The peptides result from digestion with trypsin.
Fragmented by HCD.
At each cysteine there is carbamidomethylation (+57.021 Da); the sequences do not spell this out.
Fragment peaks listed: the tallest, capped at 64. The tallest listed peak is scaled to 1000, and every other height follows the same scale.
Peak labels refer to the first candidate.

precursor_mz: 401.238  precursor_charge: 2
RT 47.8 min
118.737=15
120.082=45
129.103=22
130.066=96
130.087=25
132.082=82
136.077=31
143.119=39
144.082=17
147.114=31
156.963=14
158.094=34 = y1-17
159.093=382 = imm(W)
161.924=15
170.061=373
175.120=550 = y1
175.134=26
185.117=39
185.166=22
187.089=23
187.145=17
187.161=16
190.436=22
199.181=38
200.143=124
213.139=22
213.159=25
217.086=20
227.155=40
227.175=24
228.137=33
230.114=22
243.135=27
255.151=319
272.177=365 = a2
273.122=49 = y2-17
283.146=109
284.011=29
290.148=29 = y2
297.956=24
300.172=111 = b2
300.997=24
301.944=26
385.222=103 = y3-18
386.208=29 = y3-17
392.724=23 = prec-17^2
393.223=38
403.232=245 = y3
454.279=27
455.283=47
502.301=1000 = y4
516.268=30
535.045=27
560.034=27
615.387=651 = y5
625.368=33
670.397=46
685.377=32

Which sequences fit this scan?
1. WLVIDR (prob. 99%)

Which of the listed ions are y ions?
y1, y2, y3, y4 and y5.

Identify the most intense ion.
Identity of m/z 502.301: y4 - the last 4 residues (VIDR), charge 1+.

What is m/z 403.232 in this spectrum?
What appears at m/z 403.232 is y3, namely the last 3 residues (IDR), charge 1+.